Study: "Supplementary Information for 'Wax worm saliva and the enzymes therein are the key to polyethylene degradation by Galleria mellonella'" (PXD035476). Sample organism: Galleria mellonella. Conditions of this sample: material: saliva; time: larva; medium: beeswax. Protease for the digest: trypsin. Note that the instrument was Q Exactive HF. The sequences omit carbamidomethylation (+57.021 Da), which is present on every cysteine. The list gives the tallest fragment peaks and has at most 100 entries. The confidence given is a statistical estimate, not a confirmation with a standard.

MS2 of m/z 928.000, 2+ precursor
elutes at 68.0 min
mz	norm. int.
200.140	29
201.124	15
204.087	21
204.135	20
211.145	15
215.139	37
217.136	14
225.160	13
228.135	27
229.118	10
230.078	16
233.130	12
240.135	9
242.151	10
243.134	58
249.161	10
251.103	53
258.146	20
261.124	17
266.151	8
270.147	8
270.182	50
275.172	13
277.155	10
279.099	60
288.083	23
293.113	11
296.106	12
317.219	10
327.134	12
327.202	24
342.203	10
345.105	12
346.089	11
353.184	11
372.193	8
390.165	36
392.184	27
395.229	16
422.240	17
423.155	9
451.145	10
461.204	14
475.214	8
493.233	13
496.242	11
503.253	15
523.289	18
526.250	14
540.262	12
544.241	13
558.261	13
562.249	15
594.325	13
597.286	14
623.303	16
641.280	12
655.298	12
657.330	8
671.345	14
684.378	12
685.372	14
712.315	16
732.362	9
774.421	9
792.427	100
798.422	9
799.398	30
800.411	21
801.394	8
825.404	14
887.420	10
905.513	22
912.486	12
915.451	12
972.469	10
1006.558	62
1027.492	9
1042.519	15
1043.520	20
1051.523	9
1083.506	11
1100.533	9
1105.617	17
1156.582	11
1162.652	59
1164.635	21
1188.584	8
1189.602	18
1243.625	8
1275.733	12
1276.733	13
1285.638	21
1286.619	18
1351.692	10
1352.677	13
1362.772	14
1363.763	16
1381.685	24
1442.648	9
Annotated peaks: y3 +GAK (275.17); y4 +F (422.24); y5 +T (523.29); y6 +A (594.33); y8 +PT (792.43); y9 +L (905.51); y10 +T (1006.56); y11 +V (1105.62); y12 +G (1162.65); y13 +L (1275.73); y14 +S (1362.77); b2 +DY (279.10); b3 +L (392.18); b4 +T (493.23); y2-H2O (200.14); y2-NH3 (201.12); y3-NH3 (258.15); y8-H2O (774.42); b5-H2O (562.25); b7-H2O (732.36); a2 (251.10); internal PTA (270.15); internal LGV (270.18); y13 13C (1276.73); y14 13C (1363.76)
Call: DYLTSLGVTLPTATFGAK (very high)
Theoretical neutral mass: 1853.9775 Da
Matched intensity: 38%
Bond coverage: 13 of 17
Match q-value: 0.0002
Protein: Hsc70-interacting protein-like (LOC113512536, A0ABM3MXM6)
Stretches of unproven order: D1-Y2, P11-T12, G16-K18